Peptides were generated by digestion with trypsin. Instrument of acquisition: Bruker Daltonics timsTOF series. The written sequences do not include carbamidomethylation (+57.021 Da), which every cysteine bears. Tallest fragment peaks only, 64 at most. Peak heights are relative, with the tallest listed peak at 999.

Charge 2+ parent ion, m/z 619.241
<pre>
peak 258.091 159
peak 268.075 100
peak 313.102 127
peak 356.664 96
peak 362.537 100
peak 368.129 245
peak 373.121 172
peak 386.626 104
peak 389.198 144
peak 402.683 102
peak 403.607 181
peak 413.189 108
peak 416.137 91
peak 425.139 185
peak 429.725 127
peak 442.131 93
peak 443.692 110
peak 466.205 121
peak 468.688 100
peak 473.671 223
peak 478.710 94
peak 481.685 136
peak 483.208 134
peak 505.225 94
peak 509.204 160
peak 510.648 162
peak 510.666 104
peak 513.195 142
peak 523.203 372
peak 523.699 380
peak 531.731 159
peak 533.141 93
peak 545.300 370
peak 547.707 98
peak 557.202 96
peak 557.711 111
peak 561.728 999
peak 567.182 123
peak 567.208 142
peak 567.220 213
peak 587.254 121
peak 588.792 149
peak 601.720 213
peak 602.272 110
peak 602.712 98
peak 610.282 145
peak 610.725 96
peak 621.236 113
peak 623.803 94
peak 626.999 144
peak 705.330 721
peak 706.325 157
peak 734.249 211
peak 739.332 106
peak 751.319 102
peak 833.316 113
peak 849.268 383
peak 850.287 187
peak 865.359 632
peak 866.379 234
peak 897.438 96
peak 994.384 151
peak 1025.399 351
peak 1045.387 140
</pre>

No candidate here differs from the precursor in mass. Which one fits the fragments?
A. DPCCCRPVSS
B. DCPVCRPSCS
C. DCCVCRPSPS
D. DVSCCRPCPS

A, that is, DPCCCRPVSS. Matches (b and y ions) = 14 for A, 3 for B, 1 for C and 1 for D.

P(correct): 99%
Peak labels: 373.12 is b3 | 389.20 is y4 | 416.14 is b6-H2O++ | 425.14 is b6++ | 473.67 is b7++ | 513.20 is y8++ | 523.20 is b8++ | 533.14 is b4 | 545.30 is y5 | 557.71 is b9-H2O++ | 561.73 is y9++ | 610.73 is parent-NH3++ | 705.33 is y6 | 734.25 is int PCCCR | 849.27 is b6 | 865.36 is y7 | 1025.40 is y8 | 1045.39 is b8